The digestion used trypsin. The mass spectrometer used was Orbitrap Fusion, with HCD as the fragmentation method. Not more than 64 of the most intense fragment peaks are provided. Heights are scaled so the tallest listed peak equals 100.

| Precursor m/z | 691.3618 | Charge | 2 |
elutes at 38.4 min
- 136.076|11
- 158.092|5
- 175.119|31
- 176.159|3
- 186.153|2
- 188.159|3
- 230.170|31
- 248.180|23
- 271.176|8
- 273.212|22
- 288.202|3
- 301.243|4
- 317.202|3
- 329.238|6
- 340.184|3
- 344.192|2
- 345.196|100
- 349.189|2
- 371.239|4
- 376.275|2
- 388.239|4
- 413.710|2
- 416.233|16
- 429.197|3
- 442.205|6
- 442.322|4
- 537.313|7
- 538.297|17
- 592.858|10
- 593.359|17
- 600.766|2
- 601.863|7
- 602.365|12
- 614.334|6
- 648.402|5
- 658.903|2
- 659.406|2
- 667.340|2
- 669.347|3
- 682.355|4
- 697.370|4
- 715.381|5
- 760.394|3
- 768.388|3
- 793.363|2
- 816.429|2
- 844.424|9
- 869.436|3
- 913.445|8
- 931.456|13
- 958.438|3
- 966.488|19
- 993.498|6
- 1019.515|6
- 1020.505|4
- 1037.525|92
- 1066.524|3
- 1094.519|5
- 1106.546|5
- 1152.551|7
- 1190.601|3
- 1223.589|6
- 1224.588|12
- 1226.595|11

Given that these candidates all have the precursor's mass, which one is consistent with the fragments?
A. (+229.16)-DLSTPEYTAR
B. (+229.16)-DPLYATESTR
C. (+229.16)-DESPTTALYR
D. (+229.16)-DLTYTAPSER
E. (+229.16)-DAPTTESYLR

Candidate E, (+229.16)-DAPTTESYLR.

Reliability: 99%
Explained peaks: 136.076 imm Y, 158.092 y1-NH3, 175.119 y1, 230.170 whole tag, 271.176 y2-NH3, 288.202 y2, 317.202 a1, 345.196 b1, 388.239 a2, 416.233 b2, 429.197 int PTTE, 538.297 y4, 614.334 b4, 667.340 y5, 682.355 precursor-H2O(2+), 697.370 b5-H2O, 715.381 b5, 768.388 y6, 816.429 a6, 844.424 b6, 869.436 y7, 913.445 b7-H2O, 931.456 b7, 966.488 y8, 1019.515 y9-H2O, 1020.505 y9-NH3, 1037.525 y9, 1066.524 a8, 1094.519 b8